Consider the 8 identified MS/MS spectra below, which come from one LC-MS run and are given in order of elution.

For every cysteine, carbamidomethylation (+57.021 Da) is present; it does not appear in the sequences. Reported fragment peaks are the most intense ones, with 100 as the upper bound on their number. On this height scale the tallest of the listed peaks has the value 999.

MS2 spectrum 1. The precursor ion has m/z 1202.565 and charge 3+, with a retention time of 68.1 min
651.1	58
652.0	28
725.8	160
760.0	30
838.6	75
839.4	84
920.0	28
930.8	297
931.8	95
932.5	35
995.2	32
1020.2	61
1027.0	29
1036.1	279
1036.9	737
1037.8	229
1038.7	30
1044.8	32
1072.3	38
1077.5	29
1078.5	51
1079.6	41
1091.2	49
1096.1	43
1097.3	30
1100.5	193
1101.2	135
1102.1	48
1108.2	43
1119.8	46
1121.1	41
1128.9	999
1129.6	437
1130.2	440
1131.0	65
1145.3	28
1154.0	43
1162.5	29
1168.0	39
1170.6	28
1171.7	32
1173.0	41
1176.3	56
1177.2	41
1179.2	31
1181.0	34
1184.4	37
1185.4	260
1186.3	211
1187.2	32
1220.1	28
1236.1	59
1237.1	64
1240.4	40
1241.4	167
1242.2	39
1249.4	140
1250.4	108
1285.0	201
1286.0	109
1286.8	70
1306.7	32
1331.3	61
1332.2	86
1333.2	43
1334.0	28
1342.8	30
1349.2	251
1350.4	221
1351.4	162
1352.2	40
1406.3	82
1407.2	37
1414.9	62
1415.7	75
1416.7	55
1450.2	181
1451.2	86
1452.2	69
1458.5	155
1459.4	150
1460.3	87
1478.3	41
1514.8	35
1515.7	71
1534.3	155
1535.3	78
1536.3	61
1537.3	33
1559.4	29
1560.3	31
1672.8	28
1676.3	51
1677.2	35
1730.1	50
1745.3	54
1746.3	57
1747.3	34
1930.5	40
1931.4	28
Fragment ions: [(651.1, "y5"), (995.2, "y8 +CAI"), (1096.1, "y9 +T"), (1450.2, "y12 +PQE"), (725.8, "y12^2+"), (1676.3, "y14 +PE"), (930.8, "y16^2+ +PS"), (1036.1, "y18^2+ +PN"), (1100.5, "y19^2+ +K"), (1128.9, "y20^2+ +G"), (1185.4, "y21^2+ +I"), (1249.4, "y22^2+ +Q"), (1285.0, "y23^2+ +A"), (1414.9, "y25^2+ +EM"), (1458.5, "y26^2+ +S"), (1514.8, "y27^2+ +L"), (1108.2, "b10"), (1236.1, "b11 +Q"), (1349.2, "b12 +I"), (1406.3, "b13 +G"), (1534.3, "b14 +K"), (1331.3, "b12-H2O"), (1332.2, "b12-NH3"), (652.0, "y5 iso1"), (1333.2, "b12-NH3 iso1"), (1407.2, "b13 iso1"), (1451.2, "y12 iso1"), (1535.3, "b14 iso1"), (1677.2, "y14 iso1")]
Peptide candidates:
1. FLDNSLSEMAQIGKPNPSPEPQETCAICCLAK 0.99

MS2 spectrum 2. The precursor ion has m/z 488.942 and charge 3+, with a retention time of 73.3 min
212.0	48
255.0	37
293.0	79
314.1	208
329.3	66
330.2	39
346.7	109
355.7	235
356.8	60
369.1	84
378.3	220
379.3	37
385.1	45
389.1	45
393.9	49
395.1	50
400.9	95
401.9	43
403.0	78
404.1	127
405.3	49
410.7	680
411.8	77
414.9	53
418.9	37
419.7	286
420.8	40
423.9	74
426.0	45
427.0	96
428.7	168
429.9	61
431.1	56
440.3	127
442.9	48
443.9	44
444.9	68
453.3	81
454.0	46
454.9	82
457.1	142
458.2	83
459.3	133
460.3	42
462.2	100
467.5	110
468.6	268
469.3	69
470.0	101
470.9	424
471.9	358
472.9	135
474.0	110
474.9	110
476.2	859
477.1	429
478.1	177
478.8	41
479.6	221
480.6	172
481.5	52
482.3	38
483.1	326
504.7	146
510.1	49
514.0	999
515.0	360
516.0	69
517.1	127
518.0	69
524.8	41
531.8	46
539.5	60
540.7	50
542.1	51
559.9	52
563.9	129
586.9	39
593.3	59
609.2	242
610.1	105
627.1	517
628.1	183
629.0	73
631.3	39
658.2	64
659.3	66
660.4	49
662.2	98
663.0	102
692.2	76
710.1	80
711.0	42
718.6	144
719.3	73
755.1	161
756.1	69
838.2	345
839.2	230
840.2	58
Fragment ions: [(457.1, "y3 +YFK"), (514.0, "y4 +G"), (627.1, "y5 +L"), (314.1, "y5^2+"), (755.1, "y6 +Q"), (378.3, "y6^2+"), (428.7, "y7^2+ +T"), (395.1, "b4"), (510.1, "b5 +D"), (355.7, "b7^2+ +VT"), (838.2, "b8 +Q"), (476.2, "b9^2+ +L"), (504.7, "b10^2+ +G"), (410.7, "b8-H2O^2+"), (419.7, "b8^2+ or y7-H2O^2+"), (609.2, "b6 or y5-H2O"), (483.1, "precursor-H2O^3+"), (515.0, "y4 iso1"), (628.1, "y5 iso1"), (756.1, "y6 iso1"), (839.2, "b8 iso1")]
Peptide candidates:
1. APLIDVTQLGYFK 0.99

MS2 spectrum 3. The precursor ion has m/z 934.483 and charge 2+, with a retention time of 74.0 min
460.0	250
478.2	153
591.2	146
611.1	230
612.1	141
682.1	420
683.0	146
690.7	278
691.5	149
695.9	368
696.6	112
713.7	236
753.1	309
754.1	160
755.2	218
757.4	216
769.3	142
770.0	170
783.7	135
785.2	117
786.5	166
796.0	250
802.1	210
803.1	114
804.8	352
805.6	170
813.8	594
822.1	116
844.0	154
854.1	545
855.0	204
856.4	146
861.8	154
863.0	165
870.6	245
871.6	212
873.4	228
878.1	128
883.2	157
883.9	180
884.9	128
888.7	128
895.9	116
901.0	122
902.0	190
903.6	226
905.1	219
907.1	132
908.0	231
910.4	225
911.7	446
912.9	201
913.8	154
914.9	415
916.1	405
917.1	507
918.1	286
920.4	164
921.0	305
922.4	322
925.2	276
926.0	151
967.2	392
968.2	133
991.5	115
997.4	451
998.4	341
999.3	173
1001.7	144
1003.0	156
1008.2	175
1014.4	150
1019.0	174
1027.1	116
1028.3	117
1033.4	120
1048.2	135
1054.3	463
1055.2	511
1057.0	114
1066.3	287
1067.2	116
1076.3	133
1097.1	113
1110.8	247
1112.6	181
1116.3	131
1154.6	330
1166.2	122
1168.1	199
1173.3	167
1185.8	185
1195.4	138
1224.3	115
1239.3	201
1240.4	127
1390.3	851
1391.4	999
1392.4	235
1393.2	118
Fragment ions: [(611.1, "y5"), (682.1, "y6 +A"), (753.1, "y7 +A"), (854.1, "y8 +T"), (967.2, "y9 +L"), (1066.3, "y10 +V"), (695.9, "y13^2+ +PQV"), (769.3, "y14^2+ +F"), (802.1, "b8"), (460.0, "b5-H2O"), (785.2, "b8-NH3"), (925.2, "precursor-H2O^2+"), (683.0, "y6 iso1"), (754.1, "y7 iso1"), (803.1, "b8 iso1"), (855.0, "y8 iso1"), (968.2, "y9 iso1"), (1067.2, "y10 iso1")]
Peptide candidates:
1. AATSFPQVVLTAASFDSR 0.99

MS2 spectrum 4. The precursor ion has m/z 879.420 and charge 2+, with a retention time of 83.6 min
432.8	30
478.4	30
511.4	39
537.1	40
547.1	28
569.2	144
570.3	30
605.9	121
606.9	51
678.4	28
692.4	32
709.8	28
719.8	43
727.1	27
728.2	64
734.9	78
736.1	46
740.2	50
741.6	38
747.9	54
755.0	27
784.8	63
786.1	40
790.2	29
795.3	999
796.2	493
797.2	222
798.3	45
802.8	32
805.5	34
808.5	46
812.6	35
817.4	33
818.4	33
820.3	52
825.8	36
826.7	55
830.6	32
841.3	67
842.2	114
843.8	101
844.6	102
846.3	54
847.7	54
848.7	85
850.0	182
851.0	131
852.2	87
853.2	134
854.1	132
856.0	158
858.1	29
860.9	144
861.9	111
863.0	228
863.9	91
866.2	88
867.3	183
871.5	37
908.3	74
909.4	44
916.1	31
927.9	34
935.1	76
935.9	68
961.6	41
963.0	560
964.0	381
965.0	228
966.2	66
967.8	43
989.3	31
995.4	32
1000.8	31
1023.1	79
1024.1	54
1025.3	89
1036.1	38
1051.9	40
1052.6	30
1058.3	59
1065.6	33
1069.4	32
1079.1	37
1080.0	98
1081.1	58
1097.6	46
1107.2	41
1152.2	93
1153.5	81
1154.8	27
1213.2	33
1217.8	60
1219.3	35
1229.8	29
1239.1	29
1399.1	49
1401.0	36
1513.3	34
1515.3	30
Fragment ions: [(569.2, "y5"), (795.3, "y7 +PE"), (908.3, "y8 +I"), (605.9, "b4"), (850.0, "b6 +ED"), (963.0, "b7 +I"), (935.1, "a7"), (570.3, "y5 iso1"), (606.9, "b4 iso1"), (796.2, "y7 iso1"), (909.4, "y8 iso1"), (964.0, "b7 iso1")]
Peptide candidates:
1. [Acetyl]-M[Oxidation]DDWEDIPEPLLVK 0.98

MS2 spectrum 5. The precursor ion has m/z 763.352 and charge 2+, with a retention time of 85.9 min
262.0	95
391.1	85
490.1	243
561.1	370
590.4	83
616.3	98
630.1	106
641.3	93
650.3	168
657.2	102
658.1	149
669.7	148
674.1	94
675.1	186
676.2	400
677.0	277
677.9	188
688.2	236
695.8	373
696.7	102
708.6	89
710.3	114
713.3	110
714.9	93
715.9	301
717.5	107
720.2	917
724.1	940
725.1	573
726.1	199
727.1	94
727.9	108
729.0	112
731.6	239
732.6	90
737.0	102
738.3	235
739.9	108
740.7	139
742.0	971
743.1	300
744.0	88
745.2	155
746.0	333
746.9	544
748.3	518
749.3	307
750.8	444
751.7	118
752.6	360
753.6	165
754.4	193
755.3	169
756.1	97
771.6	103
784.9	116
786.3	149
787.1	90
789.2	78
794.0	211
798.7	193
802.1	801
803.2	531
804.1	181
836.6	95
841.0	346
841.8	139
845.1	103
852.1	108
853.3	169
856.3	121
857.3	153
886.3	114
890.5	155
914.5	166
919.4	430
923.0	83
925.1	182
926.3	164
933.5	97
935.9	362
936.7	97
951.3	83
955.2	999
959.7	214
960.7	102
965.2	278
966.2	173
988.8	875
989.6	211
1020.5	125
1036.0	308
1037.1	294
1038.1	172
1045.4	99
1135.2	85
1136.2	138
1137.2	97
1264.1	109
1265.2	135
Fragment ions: [(262.0, "y3 +SGV"), (490.1, "y5 +DL"), (561.1, "y6 +A"), (724.1, "y7 +Y"), (852.1, "y8 +Q"), (391.1, "b3 +EFN"), (674.1, "b5 +PW"), (802.1, "b6 +Q"), (965.2, "b7 +Y"), (754.4, "precursor-H2O^2+"), (725.1, "y7 iso1"), (803.2, "b6 iso1"), (966.2, "b7 iso1")]
Peptide candidates:
1. EFNPWQYADLSGV 0.90

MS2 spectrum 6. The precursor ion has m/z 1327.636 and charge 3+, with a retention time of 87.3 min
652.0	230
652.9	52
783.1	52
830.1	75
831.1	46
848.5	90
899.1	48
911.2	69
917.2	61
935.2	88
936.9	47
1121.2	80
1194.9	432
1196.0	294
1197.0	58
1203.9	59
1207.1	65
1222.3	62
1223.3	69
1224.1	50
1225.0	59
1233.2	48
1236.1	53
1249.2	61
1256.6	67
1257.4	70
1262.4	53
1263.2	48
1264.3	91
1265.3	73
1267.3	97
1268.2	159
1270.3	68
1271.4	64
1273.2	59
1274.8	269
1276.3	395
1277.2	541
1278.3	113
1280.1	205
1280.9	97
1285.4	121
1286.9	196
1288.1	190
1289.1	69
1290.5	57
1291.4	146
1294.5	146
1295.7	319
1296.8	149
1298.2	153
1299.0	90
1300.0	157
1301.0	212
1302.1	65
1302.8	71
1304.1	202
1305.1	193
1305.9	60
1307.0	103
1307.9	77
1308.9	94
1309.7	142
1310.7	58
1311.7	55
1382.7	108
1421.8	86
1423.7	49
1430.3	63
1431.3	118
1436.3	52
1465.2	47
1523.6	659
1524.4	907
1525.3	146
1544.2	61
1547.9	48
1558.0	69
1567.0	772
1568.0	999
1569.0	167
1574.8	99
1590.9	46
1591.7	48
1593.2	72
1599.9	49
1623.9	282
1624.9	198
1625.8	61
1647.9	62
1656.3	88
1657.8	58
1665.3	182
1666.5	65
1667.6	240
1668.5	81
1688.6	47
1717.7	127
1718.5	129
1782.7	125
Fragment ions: [(1194.9, "y21^2+"), (1276.3, "y22^2+ +Y"), (1382.7, "y24^2+ +LV"), (1523.6, "y27^2+ +PAN"), (1567.0, "y28^2+ +S"), (1623.9, "y29^2+ +L"), (1667.6, "y30^2+ +S"), (1717.7, "y31^2+ +T"), (1782.7, "y32^2+ +E"), (1304.1, "y35^3+ +AFQ"), (848.5, "b8"), (1599.9, "b30^2+"), (1665.3, "b31^2+ +M"), (1574.8, "b15-H2O"), (1421.8, "b26-H2O^2+"), (1656.3, "b31-H2O^2+")]
Peptide candidates:
1. AAFQETSLSPANLVYPLFIHEGEEDTPIGAMPGCYR 0.90

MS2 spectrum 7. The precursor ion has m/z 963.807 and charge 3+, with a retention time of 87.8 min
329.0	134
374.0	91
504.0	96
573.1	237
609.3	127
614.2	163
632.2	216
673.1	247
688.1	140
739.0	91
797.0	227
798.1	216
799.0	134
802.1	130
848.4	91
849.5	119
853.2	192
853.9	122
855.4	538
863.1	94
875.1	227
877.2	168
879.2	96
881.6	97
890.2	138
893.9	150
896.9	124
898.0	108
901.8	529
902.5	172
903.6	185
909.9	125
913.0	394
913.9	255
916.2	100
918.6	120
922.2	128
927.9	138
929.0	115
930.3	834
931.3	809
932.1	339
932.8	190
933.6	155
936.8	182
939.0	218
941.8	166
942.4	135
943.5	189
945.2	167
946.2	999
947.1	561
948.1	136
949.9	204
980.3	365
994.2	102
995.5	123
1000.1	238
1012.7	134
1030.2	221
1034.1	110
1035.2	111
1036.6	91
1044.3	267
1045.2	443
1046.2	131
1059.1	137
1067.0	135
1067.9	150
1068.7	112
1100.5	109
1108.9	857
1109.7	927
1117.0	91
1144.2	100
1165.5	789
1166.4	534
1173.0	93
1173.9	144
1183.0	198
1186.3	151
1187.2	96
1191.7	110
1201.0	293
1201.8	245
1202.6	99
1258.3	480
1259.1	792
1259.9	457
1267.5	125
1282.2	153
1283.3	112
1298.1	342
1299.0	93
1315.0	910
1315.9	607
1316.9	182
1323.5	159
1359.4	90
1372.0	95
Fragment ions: [(1186.3, "y11"), (901.8, "y17^2+"), (930.3, "y18^2+ +G"), (980.3, "y19^2+ +V"), (1108.9, "y21^2+ +EE"), (1165.5, "y22^2+ +I"), (1259.1, "y24^2+ +DA"), (1315.0, "y25^2+ +I"), (802.1, "b15^2+"), (1372.0, "y26^2+ or b26^2+"), (1187.2, "y11 iso1")]
Peptide candidates:
1. M[Oxidation]IIDAIEEVGGIFVVTADHGNAEDMVK 0.99

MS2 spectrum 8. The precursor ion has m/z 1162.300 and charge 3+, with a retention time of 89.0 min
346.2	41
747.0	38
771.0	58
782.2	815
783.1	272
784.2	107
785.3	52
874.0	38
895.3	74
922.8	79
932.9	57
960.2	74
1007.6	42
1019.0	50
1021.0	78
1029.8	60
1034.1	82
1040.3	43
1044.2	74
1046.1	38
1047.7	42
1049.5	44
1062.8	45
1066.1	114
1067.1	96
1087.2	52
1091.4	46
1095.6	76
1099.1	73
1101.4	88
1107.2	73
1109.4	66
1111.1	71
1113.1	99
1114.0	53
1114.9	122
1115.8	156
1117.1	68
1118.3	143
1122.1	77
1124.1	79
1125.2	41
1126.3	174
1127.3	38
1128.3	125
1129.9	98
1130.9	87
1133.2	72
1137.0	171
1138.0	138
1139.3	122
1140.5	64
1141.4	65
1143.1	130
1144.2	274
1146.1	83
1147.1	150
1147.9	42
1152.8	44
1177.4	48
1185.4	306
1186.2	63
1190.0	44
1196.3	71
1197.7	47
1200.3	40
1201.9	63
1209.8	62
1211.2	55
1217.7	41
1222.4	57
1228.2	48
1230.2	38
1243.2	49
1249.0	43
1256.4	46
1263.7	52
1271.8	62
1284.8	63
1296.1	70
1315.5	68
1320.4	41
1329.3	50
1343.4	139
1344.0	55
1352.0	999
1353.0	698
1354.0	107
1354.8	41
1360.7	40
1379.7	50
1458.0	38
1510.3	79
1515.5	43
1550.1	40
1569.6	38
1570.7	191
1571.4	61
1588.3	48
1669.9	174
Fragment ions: [(346.2, "y3 +AQK"), (782.2, "y7"), (895.3, "y8 +L"), (1066.1, "y10 +GN"), (1137.0, "y21^2+"), (1185.4, "y22^2+ +P"), (1249.0, "y23^2+ +K"), (1101.4, "b21^2+"), (1352.0, "b26^2+"), (1570.7, "b30^2+"), (1669.9, "b32^2+ +AQ"), (1343.4, "b26-H2O^2+ or b26-NH3^2+"), (783.1, "y7 iso1"), (1067.1, "y10 iso1")]
Peptide candidates:
1. ALAFVTLNSAKPGLQFIDNSLFAGNLPPELAQK 0.90

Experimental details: Untargeted LC-MS runs of samples labelled Opuntia (prickly pear cactus), in two groups coded E and EndoR that were acquired on different occasions. Peptides were produced with trypsin as the protease. Ion dissociation was performed by CID. Fragment tolerance: 0.5 m/z.